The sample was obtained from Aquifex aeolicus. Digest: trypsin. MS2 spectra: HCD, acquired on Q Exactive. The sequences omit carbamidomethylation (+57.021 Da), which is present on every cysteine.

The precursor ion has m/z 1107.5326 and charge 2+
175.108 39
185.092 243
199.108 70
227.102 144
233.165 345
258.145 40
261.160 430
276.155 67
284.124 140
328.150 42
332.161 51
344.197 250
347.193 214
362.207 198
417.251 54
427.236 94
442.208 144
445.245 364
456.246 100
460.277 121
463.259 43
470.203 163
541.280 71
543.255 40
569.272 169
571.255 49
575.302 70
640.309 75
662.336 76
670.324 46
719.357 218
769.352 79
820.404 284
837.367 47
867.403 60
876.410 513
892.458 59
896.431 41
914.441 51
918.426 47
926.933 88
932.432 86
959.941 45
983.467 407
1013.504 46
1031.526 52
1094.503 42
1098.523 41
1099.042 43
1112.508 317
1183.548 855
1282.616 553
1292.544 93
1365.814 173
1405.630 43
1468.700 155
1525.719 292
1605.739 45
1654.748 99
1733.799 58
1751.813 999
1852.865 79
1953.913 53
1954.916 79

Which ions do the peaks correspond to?
y2 (276.155), y3 (347.193), y4 (460.277), y5 (575.302), y6 (662.336), y7 (719.357), y8 (820.404), y9 (983.467), y10 (1112.508), y11 (1183.548), y12 (1282.616), y13 (1468.700), y14 (1525.719), y15 (1654.748), y16 (1751.813), y16++ (876.410), y17 (1852.865), y17++ (926.933), y18 (1953.913), b2 (261.160), b3 (362.207), b4 (463.259), b9 (1031.526), y2-H2O (258.145), y10-H2O (1094.503), y16-H2O (1733.799), y16-H2O++ (867.403), y17-NH3++ (918.426), b3-H2O (344.197), b4-H2O (445.245), b8-H2O (914.441), b9-H2O (1013.504), a2 (233.165), p-H2O++ (1098.523), int. TP (199.108), int. PE (227.102), int. PEG (284.124), int. TPE (328.150), int. PEGW (470.203), int. PEGWV (569.272), int. PEGWVA (640.309), y18 M+1 (1954.916)

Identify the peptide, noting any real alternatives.
LFTTPEGWVAEYTGSDIAEK (99%)

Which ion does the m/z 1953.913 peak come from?
m/z 1953.913 corresponds to y18, i.e. the last 18 residues (TTPEGWVAEYTGSDIAEK), charge 1+.

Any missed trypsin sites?
Zero missed sites.

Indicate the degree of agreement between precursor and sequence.
Theory gives m/z 1107.5337; the error is then -1.0 ppm.

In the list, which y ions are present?
y2, y3, y4, y5, y6, y7, y8, y9, y10, y11, y12, y13, y14, y15, y16, y17 and y18.